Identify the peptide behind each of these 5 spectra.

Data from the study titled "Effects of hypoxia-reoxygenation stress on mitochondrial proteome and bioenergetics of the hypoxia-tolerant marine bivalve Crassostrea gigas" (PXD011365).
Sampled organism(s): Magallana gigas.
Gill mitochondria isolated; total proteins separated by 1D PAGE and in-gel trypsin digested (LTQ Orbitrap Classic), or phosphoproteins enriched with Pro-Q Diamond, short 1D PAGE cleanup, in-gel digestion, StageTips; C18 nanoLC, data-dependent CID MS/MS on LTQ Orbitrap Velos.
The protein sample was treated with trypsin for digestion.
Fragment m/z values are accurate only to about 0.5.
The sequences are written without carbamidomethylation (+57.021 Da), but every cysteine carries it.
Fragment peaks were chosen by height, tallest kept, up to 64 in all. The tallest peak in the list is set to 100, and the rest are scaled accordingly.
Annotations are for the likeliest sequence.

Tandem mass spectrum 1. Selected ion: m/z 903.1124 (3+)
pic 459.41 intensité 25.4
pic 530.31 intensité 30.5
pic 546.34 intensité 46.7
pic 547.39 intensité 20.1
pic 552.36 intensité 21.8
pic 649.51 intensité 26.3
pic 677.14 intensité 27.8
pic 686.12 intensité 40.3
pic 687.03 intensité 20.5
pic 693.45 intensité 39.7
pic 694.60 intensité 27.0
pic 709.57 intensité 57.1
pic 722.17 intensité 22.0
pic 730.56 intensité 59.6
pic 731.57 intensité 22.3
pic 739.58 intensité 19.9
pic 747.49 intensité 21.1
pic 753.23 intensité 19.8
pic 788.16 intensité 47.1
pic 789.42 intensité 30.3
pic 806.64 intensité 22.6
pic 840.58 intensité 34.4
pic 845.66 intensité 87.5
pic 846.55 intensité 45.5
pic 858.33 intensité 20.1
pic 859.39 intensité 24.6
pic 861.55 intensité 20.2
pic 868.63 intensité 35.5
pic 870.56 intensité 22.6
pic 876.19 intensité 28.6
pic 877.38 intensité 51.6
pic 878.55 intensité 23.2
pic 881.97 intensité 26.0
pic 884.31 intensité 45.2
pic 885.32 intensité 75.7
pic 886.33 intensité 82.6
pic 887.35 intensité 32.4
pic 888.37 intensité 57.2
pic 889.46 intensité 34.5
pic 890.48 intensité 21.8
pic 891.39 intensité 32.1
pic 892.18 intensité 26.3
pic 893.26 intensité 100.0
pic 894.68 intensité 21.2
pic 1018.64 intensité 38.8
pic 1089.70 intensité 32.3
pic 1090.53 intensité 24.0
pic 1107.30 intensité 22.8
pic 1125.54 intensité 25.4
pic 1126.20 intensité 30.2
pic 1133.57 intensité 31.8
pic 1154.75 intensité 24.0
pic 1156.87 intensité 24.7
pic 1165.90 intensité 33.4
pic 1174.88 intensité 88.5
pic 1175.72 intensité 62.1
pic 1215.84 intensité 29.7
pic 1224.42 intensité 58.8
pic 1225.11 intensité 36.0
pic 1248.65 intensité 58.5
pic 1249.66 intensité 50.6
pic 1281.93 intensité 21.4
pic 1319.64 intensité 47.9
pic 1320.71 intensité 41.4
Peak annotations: [(459.41, "y_4"), (530.31, "y_5 +A"), (693.45, "y_6 +Y"), (1018.64, "y_9 +IPD"), (1133.57, "y_10 +D"), (1248.65, "y_11 +D"), (1319.64, "y_12 +A"), (739.58, "y_14 2+ +SA"), (891.39, "y_17 2+ +SES"), (1225.11, "y_23 2+"), (730.56, "b_15 2+"), (788.16, "b_16 2+ +D"), (845.66, "b_17 2+ +D"), (1089.70, "b_21 2+"), (1174.88, "b_23 2+ +AV"), (881.97, "y_17-H2O 2+"), (840.58, "b_8 or y_24 3+"), (1249.66, "y_11 isotope"), (1320.71, "y_12 isotope")]
Putative peptide: TSAKEPLLSSESSAADDIPDYAVVNK, probable
Share of listed intensity explained: 35%

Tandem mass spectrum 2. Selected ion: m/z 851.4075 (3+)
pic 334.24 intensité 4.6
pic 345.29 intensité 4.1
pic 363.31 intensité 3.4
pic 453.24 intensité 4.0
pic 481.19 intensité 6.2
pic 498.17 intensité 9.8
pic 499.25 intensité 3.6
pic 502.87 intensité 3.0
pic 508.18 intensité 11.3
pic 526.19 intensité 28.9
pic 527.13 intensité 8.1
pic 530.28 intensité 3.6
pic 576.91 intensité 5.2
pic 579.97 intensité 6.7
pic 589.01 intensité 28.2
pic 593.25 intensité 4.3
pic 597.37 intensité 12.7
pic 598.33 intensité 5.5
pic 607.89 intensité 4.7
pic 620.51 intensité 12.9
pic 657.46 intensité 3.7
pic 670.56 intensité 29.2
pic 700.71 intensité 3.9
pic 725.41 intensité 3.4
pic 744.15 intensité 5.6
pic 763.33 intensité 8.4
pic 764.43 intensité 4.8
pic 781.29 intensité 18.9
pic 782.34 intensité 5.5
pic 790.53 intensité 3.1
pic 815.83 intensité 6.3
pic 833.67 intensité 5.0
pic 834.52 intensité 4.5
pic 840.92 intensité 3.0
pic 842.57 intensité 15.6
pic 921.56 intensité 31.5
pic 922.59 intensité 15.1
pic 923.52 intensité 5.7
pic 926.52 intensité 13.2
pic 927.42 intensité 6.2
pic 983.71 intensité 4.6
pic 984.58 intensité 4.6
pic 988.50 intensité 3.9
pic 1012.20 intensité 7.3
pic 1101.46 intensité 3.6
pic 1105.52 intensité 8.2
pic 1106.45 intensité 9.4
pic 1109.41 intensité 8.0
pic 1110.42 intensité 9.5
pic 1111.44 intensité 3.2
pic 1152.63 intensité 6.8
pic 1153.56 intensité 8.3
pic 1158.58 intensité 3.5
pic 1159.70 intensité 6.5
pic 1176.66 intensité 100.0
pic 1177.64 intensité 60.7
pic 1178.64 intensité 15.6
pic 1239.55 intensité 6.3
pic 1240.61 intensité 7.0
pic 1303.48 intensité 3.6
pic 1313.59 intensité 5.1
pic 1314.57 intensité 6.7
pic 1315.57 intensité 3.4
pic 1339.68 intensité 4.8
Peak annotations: [(926.52, "y_8"), (1152.63, "y_10 +PE"), (576.91, "y_10 2+"), (1239.55, "y_11 +S"), (620.51, "y_11 2+"), (790.53, "y_14 2+ +QLV"), (1012.20, "y_18 2+"), (1106.45, "y_20 2+ +GM"), (530.28, "b_5"), (1101.46, "b_10"), (607.89, "b_11 2+ +L"), (1313.59, "b_12 +V"), (657.46, "b_12 2+"), (927.42, "y_8 isotope")]
Putative peptide: NVQGMGPCEQLVSPEPEISVEPR, probable
Share of listed intensity explained: 14%

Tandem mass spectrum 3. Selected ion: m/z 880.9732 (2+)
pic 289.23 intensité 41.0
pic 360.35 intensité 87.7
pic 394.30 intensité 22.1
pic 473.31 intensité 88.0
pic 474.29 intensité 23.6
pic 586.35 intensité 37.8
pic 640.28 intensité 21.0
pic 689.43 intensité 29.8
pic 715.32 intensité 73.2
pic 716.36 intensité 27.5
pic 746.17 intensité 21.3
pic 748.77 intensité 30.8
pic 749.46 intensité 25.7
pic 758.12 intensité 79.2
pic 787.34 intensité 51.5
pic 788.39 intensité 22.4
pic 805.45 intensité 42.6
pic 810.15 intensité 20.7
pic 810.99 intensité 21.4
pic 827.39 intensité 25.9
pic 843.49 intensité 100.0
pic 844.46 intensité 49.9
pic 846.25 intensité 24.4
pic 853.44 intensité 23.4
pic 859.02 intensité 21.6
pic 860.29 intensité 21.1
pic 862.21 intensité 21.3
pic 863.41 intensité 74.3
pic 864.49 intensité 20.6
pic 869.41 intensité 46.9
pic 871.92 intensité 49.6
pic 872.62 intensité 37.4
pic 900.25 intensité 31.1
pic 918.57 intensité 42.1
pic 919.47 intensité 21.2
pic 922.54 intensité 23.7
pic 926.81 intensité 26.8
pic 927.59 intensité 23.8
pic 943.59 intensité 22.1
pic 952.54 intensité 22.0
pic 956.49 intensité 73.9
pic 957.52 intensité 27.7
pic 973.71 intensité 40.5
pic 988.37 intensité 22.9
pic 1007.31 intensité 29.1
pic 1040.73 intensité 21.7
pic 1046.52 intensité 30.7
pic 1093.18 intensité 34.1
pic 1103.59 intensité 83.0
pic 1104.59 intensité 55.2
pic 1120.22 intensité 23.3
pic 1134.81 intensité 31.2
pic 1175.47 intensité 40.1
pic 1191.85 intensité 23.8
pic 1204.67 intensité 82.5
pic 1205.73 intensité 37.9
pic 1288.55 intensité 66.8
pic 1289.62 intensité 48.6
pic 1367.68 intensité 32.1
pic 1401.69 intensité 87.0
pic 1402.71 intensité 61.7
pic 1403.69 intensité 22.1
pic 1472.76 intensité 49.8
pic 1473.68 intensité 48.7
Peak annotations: [(289.23, "y_3 +GGR"), (360.35, "y_4 +A"), (473.31, "y_5 +I"), (586.35, "y_6 +I"), (715.32, "y_7 +E"), (843.49, "y_8 +Q"), (956.49, "y_9 +L"), (1103.59, "y_10 +F"), (1204.67, "y_11 +T"), (1367.68, "y_12 +Y"), (758.12, "y_13 2+ +F"), (394.30, "b_3 +FVF"), (805.45, "b_6 +YTF"), (918.57, "b_7 +L"), (1046.52, "b_8 +Q"), (1175.47, "b_9 +E"), (1288.55, "b_10 +I"), (1401.69, "b_11 +I"), (1472.76, "b_12 +A"), (640.28, "b_5-H2O"), (787.34, "b_6-H2O"), (871.92, "precursor-H2O 2+"), (474.29, "y_5 isotope"), (716.36, "y_7 isotope"), (788.39, "b_6-H2O isotope"), (844.46, "y_8 isotope"), (919.47, "b_7 isotope"), (957.52, "y_9 isotope"), (1104.59, "y_10 isotope"), (1205.73, "y_11 isotope"), (1289.62, "b_10 isotope"), (1402.71, "b_11 isotope"), (1473.68, "b_12 isotope")]
Putative peptide: FVFYTFLQEIIAGGR, confident
Share of listed intensity explained: 66%

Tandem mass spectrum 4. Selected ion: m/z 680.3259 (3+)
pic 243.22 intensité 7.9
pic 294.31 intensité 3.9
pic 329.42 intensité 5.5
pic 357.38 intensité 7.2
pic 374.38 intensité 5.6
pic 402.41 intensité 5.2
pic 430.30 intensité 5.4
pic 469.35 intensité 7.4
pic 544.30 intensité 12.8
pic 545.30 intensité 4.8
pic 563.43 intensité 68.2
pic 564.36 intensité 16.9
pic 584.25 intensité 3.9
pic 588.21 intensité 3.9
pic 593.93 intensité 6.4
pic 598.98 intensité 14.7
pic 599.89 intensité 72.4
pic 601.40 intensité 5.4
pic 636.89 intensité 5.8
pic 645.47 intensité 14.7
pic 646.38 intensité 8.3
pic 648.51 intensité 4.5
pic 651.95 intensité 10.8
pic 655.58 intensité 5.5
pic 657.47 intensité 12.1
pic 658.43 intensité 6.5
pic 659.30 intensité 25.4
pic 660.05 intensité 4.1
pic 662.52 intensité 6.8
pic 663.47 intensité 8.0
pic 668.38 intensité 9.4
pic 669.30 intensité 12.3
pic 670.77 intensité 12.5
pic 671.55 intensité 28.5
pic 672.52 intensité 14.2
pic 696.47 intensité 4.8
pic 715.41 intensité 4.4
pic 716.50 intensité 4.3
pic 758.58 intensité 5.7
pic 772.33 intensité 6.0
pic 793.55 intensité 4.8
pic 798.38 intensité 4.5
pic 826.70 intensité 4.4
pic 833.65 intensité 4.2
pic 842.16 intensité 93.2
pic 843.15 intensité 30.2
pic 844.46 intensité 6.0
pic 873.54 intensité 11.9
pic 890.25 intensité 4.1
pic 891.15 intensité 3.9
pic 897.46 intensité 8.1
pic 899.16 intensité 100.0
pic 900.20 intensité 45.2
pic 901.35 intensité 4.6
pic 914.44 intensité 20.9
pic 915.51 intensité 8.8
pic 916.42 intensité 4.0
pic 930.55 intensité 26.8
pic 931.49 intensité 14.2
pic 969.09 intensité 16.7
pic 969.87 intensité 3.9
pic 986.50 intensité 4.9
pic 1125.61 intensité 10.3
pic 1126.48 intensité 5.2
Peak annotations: [(657.47, "y_5"), (772.33, "y_6 +D"), (1125.61, "y_10"), (563.43, "y_10 2+"), (793.55, "y_14 2+"), (842.16, "y_15 2+ +P"), (899.16, "y_16 2+ +N"), (599.89, "y_16 3+"), (243.22, "b_2 +LE"), (914.44, "b_8"), (873.54, "b_16 2+"), (897.46, "b_8-NH3"), (598.98, "y_11 2+ or b_11 2+"), (658.43, "y_5 isotope"), (915.51, "b_8 isotope"), (1126.48, "y_10 isotope")]
Putative peptide: LENPNQFAPQGADPHEFK, confident
Share of listed intensity explained: 49%

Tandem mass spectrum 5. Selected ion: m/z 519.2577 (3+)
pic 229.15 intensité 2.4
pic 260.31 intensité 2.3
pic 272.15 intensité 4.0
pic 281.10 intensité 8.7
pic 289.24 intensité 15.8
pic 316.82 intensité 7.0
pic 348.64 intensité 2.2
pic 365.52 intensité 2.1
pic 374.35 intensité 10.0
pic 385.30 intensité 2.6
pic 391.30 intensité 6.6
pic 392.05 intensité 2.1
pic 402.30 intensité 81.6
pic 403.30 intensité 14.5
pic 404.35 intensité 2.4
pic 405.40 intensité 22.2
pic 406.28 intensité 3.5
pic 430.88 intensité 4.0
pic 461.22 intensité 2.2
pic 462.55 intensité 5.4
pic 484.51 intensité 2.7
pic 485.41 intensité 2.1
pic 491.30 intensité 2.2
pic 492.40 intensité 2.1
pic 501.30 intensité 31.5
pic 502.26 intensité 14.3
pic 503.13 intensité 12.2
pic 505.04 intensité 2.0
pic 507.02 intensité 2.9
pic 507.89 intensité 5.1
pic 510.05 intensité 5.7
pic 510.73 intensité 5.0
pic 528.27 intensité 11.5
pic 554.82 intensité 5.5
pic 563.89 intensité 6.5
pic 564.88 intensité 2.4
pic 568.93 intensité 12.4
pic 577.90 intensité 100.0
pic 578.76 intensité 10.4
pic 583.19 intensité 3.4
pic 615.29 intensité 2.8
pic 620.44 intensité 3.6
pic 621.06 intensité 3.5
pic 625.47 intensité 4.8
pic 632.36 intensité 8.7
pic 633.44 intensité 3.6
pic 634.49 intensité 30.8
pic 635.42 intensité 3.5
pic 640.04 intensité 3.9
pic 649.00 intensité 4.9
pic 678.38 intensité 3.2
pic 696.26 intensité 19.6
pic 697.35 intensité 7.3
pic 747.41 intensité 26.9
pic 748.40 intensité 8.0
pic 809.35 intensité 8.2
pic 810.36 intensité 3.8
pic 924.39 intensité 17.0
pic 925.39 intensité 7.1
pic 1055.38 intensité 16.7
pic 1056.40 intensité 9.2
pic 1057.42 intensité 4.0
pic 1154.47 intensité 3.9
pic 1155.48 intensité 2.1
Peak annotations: [(289.24, "y_2 +NR"), (402.30, "y_3 +L"), (501.30, "y_4 +V"), (632.36, "y_5 +M"), (747.41, "y_6 +D"), (374.35, "y_6 2+"), (430.88, "y_7 2+ +I"), (649.00, "y_10 2+ +YCL"), (583.19, "b_5"), (696.26, "b_6 +L"), (348.64, "b_6 2+"), (809.35, "b_7 +I"), (405.40, "b_7 2+"), (924.39, "b_8 +D"), (1055.38, "b_9 +M"), (528.27, "b_9 2+"), (1154.47, "b_10 +V"), (577.90, "b_10 2+"), (634.49, "b_11 2+ +L"), (272.15, "y_2-NH3"), (615.29, "y_5-NH3"), (568.93, "b_10-H2O 2+"), (403.30, "y_3 isotope"), (502.26, "y_4 isotope"), (633.44, "y_5 isotope"), (697.35, "b_6 isotope"), (748.40, "y_6 isotope"), (810.36, "b_7 isotope"), (925.39, "b_8 isotope"), (1056.40, "b_9 isotope"), (1155.48, "b_10 isotope")]
Putative peptide: TGTYCLIDMVLNR, confident
Share of listed intensity explained: 78%